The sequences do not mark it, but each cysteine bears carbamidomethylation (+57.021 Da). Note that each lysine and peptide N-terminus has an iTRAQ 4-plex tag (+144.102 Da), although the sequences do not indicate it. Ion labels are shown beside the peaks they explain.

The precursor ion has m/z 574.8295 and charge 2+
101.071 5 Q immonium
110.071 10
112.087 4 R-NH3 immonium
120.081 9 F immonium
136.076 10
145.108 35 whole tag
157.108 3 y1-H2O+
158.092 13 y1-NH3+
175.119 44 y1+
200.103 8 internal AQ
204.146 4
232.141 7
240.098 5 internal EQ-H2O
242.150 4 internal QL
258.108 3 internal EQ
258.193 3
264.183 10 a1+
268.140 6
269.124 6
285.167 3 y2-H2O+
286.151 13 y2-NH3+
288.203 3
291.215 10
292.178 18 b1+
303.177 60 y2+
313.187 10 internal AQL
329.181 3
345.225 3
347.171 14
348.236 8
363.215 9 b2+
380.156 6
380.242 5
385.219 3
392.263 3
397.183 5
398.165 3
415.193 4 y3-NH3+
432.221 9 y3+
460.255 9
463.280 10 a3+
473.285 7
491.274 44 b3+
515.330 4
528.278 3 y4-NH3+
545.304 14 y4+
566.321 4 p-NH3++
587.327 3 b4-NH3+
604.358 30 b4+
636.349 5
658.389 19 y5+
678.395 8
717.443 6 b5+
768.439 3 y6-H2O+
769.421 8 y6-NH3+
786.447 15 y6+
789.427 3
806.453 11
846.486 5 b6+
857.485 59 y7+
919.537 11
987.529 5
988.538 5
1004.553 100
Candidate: FAQLIEQR
Conf.: 99%
Mods: only the fixed ones | Chemical formula: C49[13C]3H85N14[15N]O14 | Calculated mass: 1147.6471 Da | Matched intensity: 64% | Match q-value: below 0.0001 | Protein: Lysophosphatidic acid phosphatase type 6 (Acp6, Q8BP40) | Position in protein: 265-272

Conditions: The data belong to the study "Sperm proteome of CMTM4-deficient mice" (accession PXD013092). This one is from Mus musculus. Sample details: material: sperm; itraq mix: Cmtm4 knockout and wild type. Digested with trypsin. What were the spectra measured on? Q Exactive.